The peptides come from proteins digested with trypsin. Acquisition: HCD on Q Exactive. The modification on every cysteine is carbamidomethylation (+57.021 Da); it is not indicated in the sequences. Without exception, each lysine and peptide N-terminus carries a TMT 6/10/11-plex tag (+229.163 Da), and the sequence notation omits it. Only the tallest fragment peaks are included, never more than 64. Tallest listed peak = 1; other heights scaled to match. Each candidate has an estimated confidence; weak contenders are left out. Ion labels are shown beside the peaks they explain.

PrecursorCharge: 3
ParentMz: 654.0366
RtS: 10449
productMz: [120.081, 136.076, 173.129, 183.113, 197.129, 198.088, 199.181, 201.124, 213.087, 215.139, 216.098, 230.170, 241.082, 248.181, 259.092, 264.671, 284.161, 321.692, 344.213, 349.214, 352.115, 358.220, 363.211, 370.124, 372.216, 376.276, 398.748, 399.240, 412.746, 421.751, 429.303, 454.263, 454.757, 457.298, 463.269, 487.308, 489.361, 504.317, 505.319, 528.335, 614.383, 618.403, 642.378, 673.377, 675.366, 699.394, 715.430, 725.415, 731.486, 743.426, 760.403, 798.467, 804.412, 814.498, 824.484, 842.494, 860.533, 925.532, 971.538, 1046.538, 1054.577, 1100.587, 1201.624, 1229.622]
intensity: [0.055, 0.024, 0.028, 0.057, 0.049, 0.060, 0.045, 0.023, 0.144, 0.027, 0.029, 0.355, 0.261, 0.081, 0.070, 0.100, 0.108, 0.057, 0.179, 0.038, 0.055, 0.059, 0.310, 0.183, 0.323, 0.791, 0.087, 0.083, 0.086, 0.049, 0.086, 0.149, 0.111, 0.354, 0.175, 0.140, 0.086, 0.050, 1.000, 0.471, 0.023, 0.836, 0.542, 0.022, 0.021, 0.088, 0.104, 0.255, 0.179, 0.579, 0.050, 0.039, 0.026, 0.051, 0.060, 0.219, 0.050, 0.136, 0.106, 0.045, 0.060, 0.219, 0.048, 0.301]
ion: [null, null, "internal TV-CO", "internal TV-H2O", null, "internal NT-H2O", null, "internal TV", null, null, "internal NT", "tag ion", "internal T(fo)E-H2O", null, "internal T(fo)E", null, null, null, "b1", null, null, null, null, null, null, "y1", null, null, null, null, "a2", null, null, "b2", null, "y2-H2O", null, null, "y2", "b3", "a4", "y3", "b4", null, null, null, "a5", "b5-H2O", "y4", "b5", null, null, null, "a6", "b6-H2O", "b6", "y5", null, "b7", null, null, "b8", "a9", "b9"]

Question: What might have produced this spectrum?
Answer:
#1 NLANTVT(fo)EEILEK (90%)

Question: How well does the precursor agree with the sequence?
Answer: Computed m/z 654.0383, giving -2.6 ppm error.

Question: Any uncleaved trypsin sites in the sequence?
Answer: No, none.

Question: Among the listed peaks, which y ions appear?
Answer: y1, y2, y3, y4 and y5.

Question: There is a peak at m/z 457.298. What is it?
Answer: m/z 457.298 = b2; the first 2 residues (NL), charge 1+.